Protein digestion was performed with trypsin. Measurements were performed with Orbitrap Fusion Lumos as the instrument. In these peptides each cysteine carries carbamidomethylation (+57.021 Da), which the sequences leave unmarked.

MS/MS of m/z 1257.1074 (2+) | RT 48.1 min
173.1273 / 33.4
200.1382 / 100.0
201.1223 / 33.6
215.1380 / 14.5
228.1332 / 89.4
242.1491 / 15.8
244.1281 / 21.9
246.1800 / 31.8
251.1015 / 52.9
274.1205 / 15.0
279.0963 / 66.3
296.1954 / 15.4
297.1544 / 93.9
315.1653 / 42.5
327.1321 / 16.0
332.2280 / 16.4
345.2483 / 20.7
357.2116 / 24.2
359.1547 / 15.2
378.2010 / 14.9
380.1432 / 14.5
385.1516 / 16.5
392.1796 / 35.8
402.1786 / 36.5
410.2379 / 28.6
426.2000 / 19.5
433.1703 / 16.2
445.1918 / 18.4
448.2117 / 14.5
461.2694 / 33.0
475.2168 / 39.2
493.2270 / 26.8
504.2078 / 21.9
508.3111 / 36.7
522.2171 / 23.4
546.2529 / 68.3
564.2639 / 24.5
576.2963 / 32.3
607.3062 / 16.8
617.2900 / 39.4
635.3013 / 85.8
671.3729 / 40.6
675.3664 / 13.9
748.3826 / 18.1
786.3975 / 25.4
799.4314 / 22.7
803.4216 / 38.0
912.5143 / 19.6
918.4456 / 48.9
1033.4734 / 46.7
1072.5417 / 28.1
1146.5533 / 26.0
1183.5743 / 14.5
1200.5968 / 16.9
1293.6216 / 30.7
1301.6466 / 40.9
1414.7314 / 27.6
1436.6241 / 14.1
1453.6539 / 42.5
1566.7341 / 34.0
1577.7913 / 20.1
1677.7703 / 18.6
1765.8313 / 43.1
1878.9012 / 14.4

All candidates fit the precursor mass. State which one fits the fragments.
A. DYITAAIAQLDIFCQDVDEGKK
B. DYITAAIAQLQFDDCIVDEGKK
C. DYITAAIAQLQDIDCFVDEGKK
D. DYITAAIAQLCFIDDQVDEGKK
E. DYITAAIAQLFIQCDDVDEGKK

Best fit: D

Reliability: near certain, 99%
Annotation: int. QV-CO (200.14); int. IT (215.14); int. QV (228.13); int. QL (242.15); int. TAA (244.13); a2 (251.10); int. LC (274.12); b2 (279.10); int. EGK-H2O (297.15); int. EGK (315.17); y3 (332.23); int. ITAA (357.21); int. YIT (378.20); b3 (392.18); int. QLC (402.18); y4 (461.27); b4-H2O (475.22); b4 (493.23); b5-H2O (546.25); b5 (564.26); y5 (576.30); a6 (607.31); b6-H2O (617.29); b6 (635.30); y6 (675.37); b7 (748.38); y7-NH3 (786.40); y7 (803.42); y8 (918.45); y9 (1033.47); y10 (1146.55); y11 (1293.62); y12-NH3 (1436.62); y12 (1453.65); y13 (1566.73); y14-NH3 (1677.77); y15 (1765.83); y16 (1878.90)